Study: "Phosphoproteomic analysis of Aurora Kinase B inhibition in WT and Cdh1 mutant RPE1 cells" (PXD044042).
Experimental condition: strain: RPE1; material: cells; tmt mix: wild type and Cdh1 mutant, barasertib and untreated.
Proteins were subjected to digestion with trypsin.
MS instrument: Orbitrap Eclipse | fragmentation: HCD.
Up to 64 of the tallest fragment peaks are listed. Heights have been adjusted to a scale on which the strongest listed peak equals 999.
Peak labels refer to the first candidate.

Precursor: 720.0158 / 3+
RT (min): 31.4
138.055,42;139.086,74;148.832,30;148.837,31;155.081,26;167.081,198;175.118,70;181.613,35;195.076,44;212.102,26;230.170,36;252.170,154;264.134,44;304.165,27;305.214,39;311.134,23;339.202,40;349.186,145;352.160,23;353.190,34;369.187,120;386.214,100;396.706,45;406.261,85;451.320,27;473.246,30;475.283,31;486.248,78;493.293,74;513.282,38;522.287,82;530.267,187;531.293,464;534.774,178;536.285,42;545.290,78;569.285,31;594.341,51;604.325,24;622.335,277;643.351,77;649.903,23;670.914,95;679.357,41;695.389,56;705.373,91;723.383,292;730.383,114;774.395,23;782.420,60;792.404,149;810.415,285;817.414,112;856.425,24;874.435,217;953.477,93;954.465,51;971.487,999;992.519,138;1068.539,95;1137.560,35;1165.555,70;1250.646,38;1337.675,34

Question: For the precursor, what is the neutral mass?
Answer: Multiplying (m/z − 1.00728) by 3 gives a neutral mass of 2157.026 Da.

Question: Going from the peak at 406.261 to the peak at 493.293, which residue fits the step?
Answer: The interval measures 87.032 and matches serine (S), residue mass 87.032.

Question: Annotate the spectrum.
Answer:
y1 +R 175.118
y3 +PN 386.214
y4 +S 473.246
y5 +G 530.267
y6 +I 643.351
y7 +S 730.383
y8 +S 817.414
y9 +G 874.435
y10 +P 971.487
y10 2+ 486.248
y11 +P 1068.539
y11 2+ 534.774
b1 +(tmtpro)-T 406.261
b2 +S 493.293
b3 +E 622.335
b4 +T 723.383
b5 +S 810.415
y3-NH3 369.187
y9-H2O 856.425
y10-H2O 953.477
y10-NH3 954.465
y12-H3PO4 1137.560
y12-H3PO4 2+ 569.285
y13-H3PO4 1250.646
y14-H3PO4 1337.675
b2-H2O 475.283
b3-H2O 604.325
b4-H2O 705.373
b5-H2O 792.404
b7-H3PO4 992.519
a3 594.341
a4 695.389
a5 782.420
internal PG 155.081
internal PN 212.102
whole tag 305.214

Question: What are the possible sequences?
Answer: (tmtpro)-TSETSIS(ph)PPGSSIGSPNR - confident, 99%

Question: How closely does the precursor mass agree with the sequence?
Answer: From the calculated m/z, 720.0165, an error of -0.9 ppm follows.

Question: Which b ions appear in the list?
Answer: b1, b2, b3, b4 and b5.